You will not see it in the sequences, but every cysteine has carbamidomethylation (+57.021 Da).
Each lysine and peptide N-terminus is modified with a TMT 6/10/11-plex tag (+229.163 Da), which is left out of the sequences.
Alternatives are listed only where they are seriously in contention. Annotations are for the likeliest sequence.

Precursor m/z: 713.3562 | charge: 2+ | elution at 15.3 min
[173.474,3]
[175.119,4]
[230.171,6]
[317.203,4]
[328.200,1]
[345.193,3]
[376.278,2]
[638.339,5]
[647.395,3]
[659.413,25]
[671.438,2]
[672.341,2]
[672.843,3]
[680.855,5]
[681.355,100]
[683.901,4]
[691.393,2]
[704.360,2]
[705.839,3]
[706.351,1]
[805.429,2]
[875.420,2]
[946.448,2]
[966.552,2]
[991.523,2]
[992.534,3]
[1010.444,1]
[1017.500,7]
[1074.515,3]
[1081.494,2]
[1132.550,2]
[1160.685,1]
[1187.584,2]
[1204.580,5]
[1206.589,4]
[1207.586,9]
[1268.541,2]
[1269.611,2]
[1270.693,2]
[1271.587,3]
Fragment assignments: 175.119: y1 +R, 691.393: y7, 805.429: y8 +N, 345.193: b1 +D, 1010.444: b7, 1081.494: b8 +A, 328.200: y3-NH3, 946.448: b7-CH4SO, 1187.584: b10-CH4SO, 317.203: a1, 681.355: parent-CH4SO^2, 704.360: parent-H2O^2, 230.171: whole tag
Potential peptides:
- DM[Oxidation]ENFGAAGLR: fairly confident
Modified residues: oxidation on M2
Theoretical neutral mass: 1424.6921 Da
Precursor error: +4.0 ppm
Backbone bonds with an ion: 6 of 10
Protein: Phospholipid-transporting ATPase (CHLRE_12g536000v5, A0A2K3D560)
Residues: 617-627
Precursor neutral mass: 1424.698 Da
Stretches of unproven order: M2-E3, F5-A7, G9-L10

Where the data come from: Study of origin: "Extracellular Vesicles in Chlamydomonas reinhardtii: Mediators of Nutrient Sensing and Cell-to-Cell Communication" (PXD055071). The analysed material came from Chlamydomonas reinhardtii. Recorded for this sample: material: extracellular vesicles from culture medium. Enzyme: trypsin. Instrument: Orbitrap Fusion; fragmentation: HCD.